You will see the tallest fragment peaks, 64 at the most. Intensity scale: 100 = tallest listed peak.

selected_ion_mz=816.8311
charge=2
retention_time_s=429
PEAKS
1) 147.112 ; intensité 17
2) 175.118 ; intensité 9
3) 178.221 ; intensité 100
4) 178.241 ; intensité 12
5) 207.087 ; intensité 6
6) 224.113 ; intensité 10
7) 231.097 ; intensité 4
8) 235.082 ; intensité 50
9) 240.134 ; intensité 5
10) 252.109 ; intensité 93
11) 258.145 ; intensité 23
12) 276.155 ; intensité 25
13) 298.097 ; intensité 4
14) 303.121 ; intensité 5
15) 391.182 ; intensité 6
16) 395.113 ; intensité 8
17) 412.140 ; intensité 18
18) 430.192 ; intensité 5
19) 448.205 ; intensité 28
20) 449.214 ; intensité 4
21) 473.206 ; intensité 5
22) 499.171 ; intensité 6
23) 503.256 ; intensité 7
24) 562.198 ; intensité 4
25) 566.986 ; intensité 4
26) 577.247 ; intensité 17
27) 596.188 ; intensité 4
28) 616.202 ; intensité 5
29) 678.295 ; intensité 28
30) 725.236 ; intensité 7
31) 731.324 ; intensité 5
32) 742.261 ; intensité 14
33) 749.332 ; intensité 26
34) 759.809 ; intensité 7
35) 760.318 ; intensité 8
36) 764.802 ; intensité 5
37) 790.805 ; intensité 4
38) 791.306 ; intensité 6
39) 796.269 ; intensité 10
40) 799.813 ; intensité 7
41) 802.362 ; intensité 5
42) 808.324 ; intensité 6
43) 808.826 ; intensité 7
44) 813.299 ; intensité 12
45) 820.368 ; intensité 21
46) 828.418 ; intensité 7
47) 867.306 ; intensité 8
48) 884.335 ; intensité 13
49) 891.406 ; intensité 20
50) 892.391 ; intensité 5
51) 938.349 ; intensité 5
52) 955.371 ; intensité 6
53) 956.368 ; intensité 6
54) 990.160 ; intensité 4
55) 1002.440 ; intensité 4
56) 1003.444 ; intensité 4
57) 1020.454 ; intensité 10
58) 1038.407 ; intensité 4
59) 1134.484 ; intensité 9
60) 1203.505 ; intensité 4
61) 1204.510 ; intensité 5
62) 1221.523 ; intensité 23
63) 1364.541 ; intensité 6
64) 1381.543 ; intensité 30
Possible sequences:
1) NHC(cam)SNEAAATEGDEK [0.99]
Mods: carbamidomethylation on C3 | Calculated mass: 1631.6482 Da | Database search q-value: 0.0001
Peak assignments:
mz,ion
147.112,y1
276.155,y2
391.182,y3
448.205,y4
577.247,y5
678.295,y6
749.332,y7
820.368,y8
891.406,y9
1020.454,y10
1134.484,y11
1221.523,y12
1381.543,y13
759.809,y14²⁺
252.109,b2
412.140,b3
499.171,b4
742.261,b6
813.299,b7
884.335,b8
955.371,b9
258.145,y2-H2O
430.192,y4-H2O
731.324,y7-H2O
802.362,y8-H2O
1002.440,y10-H2O
1203.505,y12-H2O
235.082,b2-NH3
395.113,b3-NH3
596.188,b5-NH3
725.236,b6-NH3
796.269,b7-NH3
867.306,b8-NH3
938.349,b9-NH3
1038.407,b10-H2O
224.113,a2
808.324,parent-NH3²⁺
231.097,internal-TE
298.097,internal-HC(cam)
760.318,y14²⁺ isotope
808.826,parent-NH3²⁺ isotope
956.368,b9 isotope
1003.444,y10-H2O isotope
1204.510,y12-H2O isotope

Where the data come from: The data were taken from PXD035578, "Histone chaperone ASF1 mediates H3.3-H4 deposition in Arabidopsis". This sample is of Arabidopsis thaliana origin. Proteolysis was carried out with trypsin. Note that fragmentation was by HCD.